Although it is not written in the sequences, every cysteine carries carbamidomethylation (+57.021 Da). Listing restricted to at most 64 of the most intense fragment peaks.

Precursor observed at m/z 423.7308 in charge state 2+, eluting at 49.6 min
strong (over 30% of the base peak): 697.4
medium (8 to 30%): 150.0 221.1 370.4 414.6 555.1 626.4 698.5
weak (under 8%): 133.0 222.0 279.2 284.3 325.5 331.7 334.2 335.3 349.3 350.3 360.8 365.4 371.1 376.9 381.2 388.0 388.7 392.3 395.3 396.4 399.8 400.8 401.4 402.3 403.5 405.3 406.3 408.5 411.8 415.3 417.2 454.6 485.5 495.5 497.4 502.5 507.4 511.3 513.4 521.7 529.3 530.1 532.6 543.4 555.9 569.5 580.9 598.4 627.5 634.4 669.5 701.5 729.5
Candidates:
1. VLHYLAM - very high
Monoisotopic mass: 845.4469 Da
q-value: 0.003
From protein: Rab3 GTPase-activating protein catalytic subunit (Rab3gap1, Q80UJ7)
Protein positions: 764-770
Taxon: Mus musculus
Stretches of unproven order: V1-L2, H3-Y4
Labelled peaks: 150.0: y1, 221.1: y2, 634.4: y5, 513.4: b4, 626.4: b5, 697.4: b6, 598.4: a5, 414.6: p-H2O^2, 627.5: b5 M+1, 698.5: b6 M+1

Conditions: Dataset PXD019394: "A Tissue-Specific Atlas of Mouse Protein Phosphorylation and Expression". Sample species: Mus musculus. The sample: run type: fraction series; material: brain; extract: whole proteome, in-gel tryptic digest; fraction: 4. Proteins were digested with trypsin. Acquisition details: instrument LTQ Orbitrap, fragmentation CID. Fragments were measured at unit resolution, so match them within 0.5 m/z.